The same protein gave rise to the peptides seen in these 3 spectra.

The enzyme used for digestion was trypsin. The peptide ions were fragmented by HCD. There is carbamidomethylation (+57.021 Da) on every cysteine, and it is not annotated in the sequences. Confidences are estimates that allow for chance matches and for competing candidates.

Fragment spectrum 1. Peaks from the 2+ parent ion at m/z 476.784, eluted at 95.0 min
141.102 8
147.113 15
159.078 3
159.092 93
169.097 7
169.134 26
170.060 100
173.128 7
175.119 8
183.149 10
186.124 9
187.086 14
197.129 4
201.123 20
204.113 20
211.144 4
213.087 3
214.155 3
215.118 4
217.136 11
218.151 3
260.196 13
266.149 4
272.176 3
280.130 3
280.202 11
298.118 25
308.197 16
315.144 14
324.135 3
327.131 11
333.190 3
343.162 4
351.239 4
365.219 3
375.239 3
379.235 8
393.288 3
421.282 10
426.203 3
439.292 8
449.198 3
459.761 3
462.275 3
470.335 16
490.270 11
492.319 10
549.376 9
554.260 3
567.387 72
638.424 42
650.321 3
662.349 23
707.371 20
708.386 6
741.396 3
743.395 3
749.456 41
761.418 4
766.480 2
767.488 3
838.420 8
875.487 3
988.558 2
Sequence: WQAPPILK
Reliability: secure
Peak annotations:
mz,ion
141.102,int. AP-CO
147.113,y(1)
159.092,imm. W
169.097,int. AP
183.149,int. PI-CO
211.144,int. PI
260.196,y(2)
266.149,int. APP
298.118,b(2)-NH3
308.197,int. PPI
315.144,b(2)
379.235,int. APPI
421.282,int. PPIL
470.335,y(4)
567.387,y(5)
638.424,y(6)
749.456,y(7)-NH3
766.480,y(7)

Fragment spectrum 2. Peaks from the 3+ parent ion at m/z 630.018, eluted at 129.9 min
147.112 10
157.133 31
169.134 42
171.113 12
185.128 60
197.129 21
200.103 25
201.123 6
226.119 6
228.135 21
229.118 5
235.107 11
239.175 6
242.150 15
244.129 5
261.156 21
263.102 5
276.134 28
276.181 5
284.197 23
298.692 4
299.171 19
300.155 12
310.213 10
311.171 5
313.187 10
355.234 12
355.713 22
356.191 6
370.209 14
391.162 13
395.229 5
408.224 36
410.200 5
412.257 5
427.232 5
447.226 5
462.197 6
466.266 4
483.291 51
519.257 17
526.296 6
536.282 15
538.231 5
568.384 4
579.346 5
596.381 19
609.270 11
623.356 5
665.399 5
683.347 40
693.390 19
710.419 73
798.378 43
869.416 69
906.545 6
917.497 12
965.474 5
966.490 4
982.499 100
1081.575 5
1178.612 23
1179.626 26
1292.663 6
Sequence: IAVAQINPVLADFQFNK
Reliability: secure
Peak annotations:
mz,ion
147.112,y(1)
157.133,a(2)
169.134,int. PV-CO
171.113,int. AV
185.128,b(2)
197.129,int. PV
200.103,int. AQ
228.135,int. IN
235.107,int. DF-CO
242.150,int. QI
244.129,y(2)-NH3
261.156,y(2)
263.102,int. DF
276.134,int. FQ
284.197,b(3)
299.171,int. VAQ
300.155,int. LAD
310.213,int. PVL
311.171,int. NPV
313.187,int. AQI
355.234,b(4)
356.191,int. QIN
370.209,int. AVAQ
391.162,int. DFQ
408.224,y(3)
412.257,int. VAQI
427.232,int. AQIN
447.226,int. LADF
462.197,int. ADFQ
466.266,b(5)-NH3
483.291,b(5)
519.257,y(4)-NH3
536.282,y(4)
538.231,int. DFQF
568.384,a(6)
579.346,b(6)-NH3
596.381,b(6)
683.347,y(5)
693.390,b(7)-NH3
710.419,b(7)
798.378,y(6)
869.416,y(7)
906.545,b(9)
965.474,y(8)-NH3
982.499,y(8)
1081.575,y(9)
1178.612,y(10)
1292.663,y(11)

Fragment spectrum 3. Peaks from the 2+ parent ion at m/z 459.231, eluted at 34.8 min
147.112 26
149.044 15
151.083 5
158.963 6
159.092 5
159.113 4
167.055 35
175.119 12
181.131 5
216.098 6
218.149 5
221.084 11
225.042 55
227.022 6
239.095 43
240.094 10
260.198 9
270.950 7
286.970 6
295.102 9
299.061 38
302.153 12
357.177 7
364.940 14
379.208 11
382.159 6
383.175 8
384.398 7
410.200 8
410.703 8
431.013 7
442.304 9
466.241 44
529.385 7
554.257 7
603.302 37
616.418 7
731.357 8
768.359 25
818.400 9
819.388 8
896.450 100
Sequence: VSQHSFGR
Reliability: secure
Peak annotations:
mz,ion
159.113,a(2)
175.119,y(1)
302.153,y(5) 2+
357.177,y(6)-H2O 2+
379.208,y(3)
466.241,y(4)
603.302,y(5)
731.357,y(6)

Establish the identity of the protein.
Glutamine-dependent NAD(+) synthetase (nadE, A0A1Z3N3V3, Bdellovibrio bacteriovorus).

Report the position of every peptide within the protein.
IAVAQINPVLADFQFNK (3-19), WQAPPILK (512-519), VSQHSFGR (520-527).

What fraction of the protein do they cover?
They cover 6% of the protein, 33 of its 540 residues.